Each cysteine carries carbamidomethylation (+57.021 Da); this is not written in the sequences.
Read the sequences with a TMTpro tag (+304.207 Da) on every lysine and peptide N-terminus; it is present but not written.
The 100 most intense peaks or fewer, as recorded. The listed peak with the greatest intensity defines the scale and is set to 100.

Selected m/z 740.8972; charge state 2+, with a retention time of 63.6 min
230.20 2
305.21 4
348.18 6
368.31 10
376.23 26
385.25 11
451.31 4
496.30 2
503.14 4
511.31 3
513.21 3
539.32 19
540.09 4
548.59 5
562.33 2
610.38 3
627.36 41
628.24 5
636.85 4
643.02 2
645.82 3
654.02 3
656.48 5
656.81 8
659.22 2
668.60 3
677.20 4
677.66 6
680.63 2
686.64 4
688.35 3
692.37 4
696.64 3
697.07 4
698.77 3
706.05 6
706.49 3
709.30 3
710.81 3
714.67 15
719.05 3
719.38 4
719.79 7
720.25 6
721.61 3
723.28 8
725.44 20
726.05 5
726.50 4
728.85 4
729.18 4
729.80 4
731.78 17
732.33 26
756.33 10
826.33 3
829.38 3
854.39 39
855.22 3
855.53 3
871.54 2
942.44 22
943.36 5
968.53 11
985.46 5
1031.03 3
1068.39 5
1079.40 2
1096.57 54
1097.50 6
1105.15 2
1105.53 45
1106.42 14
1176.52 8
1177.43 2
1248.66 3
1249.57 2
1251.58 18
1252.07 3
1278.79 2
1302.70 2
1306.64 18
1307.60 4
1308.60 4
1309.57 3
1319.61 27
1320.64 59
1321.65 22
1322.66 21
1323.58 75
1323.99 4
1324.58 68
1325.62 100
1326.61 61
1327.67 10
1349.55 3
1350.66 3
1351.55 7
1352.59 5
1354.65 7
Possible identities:
#1 AYWENQPLR | 99%
Modifications: only the fixed ones
Chemical formula: C62[13C]7H102N16[15N]2O18
Mass error: +0.2 ppm
Share of listed intensity explained: 35%
Backbone bonds with an ion: 7 of 8
Measured neutral mass: 1479.780 Da
Assigned peaks:
348.18	a(1)+
368.31	y(3)-NH3+
376.23	b(1)+
385.25	y(3)+
496.30	y(4)-NH3+
511.31	a(2)+
539.32	b(2)+
610.38	y(5)-NH3+
627.36	y(5)+
628.24	y(5)+ iso1
725.44	b(3)+
731.78	parent-H2O++
756.33	y(6)+
854.39	b(4)+
855.22	b(4)+ iso1
942.44	y(7)+
943.36	y(7)+ iso1
968.53	b(5)+
1096.57	b(6)+
1097.50	b(6)+ iso1
1105.53	y(8)+
1106.42	y(8)+ iso1
1176.52	b(7)-NH3+
1177.43	b(7)-NH3+ iso1
1306.64	b(8)+
1307.60	b(8)+ iso1

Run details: Sample: Streptomyces formicae. Sample details: material: whole-cell biomass; medium: SFM agar; time: 5 days growth. The proteins underwent trypsin digestion. The mass spectrometer used was Orbitrap Eclipse, with CID as the fragmentation method. MS2 resolution: low (0.5 m/z tolerance).